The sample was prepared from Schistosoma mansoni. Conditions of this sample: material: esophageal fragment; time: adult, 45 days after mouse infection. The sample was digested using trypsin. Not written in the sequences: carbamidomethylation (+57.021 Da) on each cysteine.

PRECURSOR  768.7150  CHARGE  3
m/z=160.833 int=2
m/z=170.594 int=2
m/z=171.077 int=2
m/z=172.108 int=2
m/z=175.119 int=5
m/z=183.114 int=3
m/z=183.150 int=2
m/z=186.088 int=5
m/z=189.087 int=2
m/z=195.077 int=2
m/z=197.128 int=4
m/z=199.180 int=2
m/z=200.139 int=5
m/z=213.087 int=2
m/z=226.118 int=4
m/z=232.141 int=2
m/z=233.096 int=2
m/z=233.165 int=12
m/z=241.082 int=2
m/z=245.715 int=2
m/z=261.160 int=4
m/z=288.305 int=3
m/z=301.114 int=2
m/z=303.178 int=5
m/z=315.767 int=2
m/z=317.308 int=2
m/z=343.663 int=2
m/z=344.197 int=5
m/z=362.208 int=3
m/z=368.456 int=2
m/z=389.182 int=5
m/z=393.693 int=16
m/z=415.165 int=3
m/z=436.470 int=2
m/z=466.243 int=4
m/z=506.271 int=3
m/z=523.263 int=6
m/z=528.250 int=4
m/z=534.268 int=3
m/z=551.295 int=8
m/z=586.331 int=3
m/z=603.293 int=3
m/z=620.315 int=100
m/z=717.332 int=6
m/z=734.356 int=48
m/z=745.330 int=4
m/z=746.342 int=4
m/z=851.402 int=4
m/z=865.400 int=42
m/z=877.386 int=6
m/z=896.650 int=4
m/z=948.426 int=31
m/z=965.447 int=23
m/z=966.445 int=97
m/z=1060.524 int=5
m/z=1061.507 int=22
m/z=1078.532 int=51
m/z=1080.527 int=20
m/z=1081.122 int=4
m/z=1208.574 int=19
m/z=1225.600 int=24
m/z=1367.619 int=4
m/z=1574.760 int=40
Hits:
1) QVSVHPDMAIFITMNPGYAGR (0.99)
Theoretical neutral mass: 2303.1191 Da
Error: +1.8 ppm
Explained intensity: 79%
Cleavages seen: 13 of 20
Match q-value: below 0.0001
Precursor neutral mass: 2303.123 Da
Fragment ions:
m/z=160.833 int=2 ion=unknown
m/z=170.594 int=2 ion=unknown
m/z=171.077 int=2 ion=unknown
m/z=172.108 int=2 ion=unknown
m/z=175.119 int=5 ion=y1
m/z=183.114 int=3 ion=unknown
m/z=183.150 int=2 ion=unknown
m/z=186.088 int=5 ion=unknown
m/z=189.087 int=2 ion=unknown
m/z=195.077 int=2 ion=unknown
m/z=197.128 int=4 ion=unknown
m/z=199.180 int=2 ion=unknown
m/z=200.139 int=5 ion=a2
m/z=213.087 int=2 ion=int PD
m/z=226.118 int=4 ion=unknown
m/z=232.141 int=2 ion=y2
m/z=233.096 int=2 ion=int TM
m/z=233.165 int=12 ion=int IF-CO
m/z=241.082 int=2 ion=unknown
m/z=245.715 int=2 ion=unknown
m/z=261.160 int=4 ion=int IF
m/z=288.305 int=3 ion=unknown
m/z=301.114 int=2 ion=unknown
m/z=303.178 int=5 ion=y3
m/z=315.767 int=2 ion=unknown
m/z=317.308 int=2 ion=unknown
m/z=343.663 int=2 ion=unknown
m/z=344.197 int=5 ion=int FIT-H2O
m/z=362.208 int=3 ion=int FIT
m/z=368.456 int=2 ion=unknown
m/z=389.182 int=5 ion=int PGYA
m/z=393.693 int=16 ion=unknown
m/z=415.165 int=3 ion=int PDMA
m/z=436.470 int=2 ion=unknown
m/z=466.243 int=4 ion=y4
m/z=506.271 int=3 ion=unknown
m/z=523.263 int=6 ion=y5
m/z=528.250 int=4 ion=int PDMAI
m/z=534.268 int=3 ion=b5-NH3
m/z=551.295 int=8 ion=b5
m/z=586.331 int=3 ion=unknown
m/z=603.293 int=3 ion=y6-NH3
m/z=620.315 int=100 ion=y6
m/z=717.332 int=6 ion=y7-NH3
m/z=734.356 int=48 ion=y7
m/z=745.330 int=4 ion=unknown
m/z=746.342 int=4 ion=b7-NH3
m/z=851.402 int=4 ion=unknown
m/z=865.400 int=42 ion=y8
m/z=877.386 int=6 ion=b8-NH3
m/z=896.650 int=4 ion=unknown
m/z=948.426 int=31 ion=b9-NH3
m/z=965.447 int=23 ion=b9
m/z=966.445 int=97 ion=y9
m/z=1060.524 int=5 ion=b10-H2O
m/z=1061.507 int=22 ion=b10-NH3
m/z=1078.532 int=51 ion=b10
m/z=1080.527 int=20 ion=unknown
m/z=1081.122 int=4 ion=unknown
m/z=1208.574 int=19 ion=b11-NH3
m/z=1225.600 int=24 ion=b11
m/z=1367.619 int=4 ion=unknown
m/z=1574.760 int=40 ion=unknown